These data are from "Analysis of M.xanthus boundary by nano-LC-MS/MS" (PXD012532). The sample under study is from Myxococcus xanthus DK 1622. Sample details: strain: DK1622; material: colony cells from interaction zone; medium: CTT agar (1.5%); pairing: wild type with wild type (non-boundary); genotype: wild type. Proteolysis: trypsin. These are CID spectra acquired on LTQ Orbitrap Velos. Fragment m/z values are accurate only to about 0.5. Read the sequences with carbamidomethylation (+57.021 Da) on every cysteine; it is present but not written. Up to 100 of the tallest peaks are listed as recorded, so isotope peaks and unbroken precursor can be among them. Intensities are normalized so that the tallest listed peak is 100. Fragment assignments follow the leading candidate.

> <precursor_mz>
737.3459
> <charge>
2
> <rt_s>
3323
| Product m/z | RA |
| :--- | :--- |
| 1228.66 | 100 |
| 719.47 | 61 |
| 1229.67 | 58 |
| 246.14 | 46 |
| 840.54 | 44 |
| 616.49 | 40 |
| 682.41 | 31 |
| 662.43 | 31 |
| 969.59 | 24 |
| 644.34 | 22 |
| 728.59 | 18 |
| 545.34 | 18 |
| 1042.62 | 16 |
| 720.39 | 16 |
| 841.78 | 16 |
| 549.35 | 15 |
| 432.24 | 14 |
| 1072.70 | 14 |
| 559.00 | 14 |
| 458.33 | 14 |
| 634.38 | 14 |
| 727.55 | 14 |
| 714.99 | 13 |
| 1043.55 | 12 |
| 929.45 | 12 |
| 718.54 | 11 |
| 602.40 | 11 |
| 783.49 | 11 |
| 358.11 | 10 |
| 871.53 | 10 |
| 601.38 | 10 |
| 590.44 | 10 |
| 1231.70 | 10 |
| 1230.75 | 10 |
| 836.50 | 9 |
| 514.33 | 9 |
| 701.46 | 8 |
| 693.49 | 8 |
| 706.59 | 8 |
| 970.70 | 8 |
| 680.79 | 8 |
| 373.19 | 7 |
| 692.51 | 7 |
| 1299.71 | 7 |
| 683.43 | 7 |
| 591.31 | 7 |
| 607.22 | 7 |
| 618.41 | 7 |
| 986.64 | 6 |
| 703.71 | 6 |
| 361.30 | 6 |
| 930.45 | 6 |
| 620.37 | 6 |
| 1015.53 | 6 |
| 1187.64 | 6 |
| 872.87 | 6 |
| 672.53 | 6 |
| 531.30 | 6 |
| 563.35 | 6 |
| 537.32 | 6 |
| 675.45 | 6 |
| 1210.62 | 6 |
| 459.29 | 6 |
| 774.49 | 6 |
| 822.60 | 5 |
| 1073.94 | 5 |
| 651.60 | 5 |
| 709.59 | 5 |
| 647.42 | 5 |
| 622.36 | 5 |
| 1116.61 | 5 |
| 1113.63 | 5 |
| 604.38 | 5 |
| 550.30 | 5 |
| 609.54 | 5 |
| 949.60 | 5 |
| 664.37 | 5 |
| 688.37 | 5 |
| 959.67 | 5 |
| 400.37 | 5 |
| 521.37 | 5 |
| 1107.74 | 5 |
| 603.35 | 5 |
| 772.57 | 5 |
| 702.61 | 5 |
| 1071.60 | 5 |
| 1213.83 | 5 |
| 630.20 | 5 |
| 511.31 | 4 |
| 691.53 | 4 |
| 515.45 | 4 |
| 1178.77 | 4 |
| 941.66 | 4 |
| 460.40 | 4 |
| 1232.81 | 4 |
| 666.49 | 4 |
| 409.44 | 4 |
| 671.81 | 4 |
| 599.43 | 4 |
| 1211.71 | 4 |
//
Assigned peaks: 246.14 [y2], 358.11 [b3], 361.30 [y3], 432.24 [y4], 545.34 [y5], 559.00 [y10++], 616.49 [y11++], 634.38 [b5], 664.37 [y6-H2O], 680.79 [y12++], 682.41 [y6], 683.43 [y6 M+1], 728.59 [prec-H2O++], 774.49 [b7-H2O], 783.49 [y7], 840.54 [y8], 929.45 [b8], 930.45 [b8 M+1], 969.59 [y9], 970.70 [y9 M+1], 1042.62 [b9], 1043.55 [b9 M+1], 1113.63 [b10], 1116.61 [y10], 1210.62 [b11-H2O], 1211.71 [b11-H2O M+1], 1228.66 [b11], 1229.67 [b11 M+1], 1231.70 [y11], 1232.81 [y11 M+1], 1299.71 [b12]
Candidates:
1. LEDFEGTHIADAR (90%)
Chemical formula: C63H96N18O23 | Monoisotopic mass: 1472.6896 Da | Cleavages seen: 12 of 12 | Organism: Myxococcus xanthus